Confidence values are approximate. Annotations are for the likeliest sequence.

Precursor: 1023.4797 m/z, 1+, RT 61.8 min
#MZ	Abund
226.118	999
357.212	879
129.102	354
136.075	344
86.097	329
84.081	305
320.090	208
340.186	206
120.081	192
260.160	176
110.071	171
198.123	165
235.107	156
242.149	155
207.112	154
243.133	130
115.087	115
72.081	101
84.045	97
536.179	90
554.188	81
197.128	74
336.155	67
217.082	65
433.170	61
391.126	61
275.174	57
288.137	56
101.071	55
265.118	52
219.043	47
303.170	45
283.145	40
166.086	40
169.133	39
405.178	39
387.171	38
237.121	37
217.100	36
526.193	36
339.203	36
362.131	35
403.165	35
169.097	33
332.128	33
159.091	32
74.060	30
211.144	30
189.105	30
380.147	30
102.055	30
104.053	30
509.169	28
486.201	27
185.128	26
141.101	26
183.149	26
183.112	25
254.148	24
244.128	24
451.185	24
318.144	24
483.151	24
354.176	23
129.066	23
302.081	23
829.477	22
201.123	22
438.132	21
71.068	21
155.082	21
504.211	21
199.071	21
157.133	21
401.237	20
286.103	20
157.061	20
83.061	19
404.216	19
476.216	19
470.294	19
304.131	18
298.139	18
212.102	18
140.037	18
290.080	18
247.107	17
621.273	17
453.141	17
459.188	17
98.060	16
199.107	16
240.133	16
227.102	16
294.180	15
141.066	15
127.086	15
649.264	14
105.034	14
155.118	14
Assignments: 260.160 y2 | 357.212 y3 | 470.294 y4 | 235.107 b2 | 336.155 b3 | 451.185 b4 | 554.188 b5 | 242.149 y2-18 | 339.203 y3-18 | 433.170 b4-18 | 536.179 b5-18 | 649.264 b6-18 | 207.112 a2 | 526.193 a5 | 302.081 TDC-18 internal | 320.090 TDC internal | 332.128 DCI internal | 362.131 YTD-18 internal | 380.147 YTD internal | 483.151 YTDC internal | 74.060 immonium T | 84.045 immonium Q-17 | 86.097 immonium L/I | 101.071 immonium Q | 136.075 immonium Y
Putative peptide: AYTDCIPQL (0.99)
Mods: none; Elemental formula: C45H70N10O15S; Calculated mass: 1022.4743 Da; Explained intensity: 41%; Bonds covered: 6 of 8; Source protein: Kinesin-associated protein 3 (KIFAP3, Q92845); Protein positions: 421-429; Taxon: Homo sapiens; Observed mass: 1022.472 Da; Residues whose order the peaks leave open: A1-Y2, Q8-L9

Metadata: The sample derives from Homo sapiens. The analysis was done without digesting the sample with a protease. Source instrument: Q Exactive.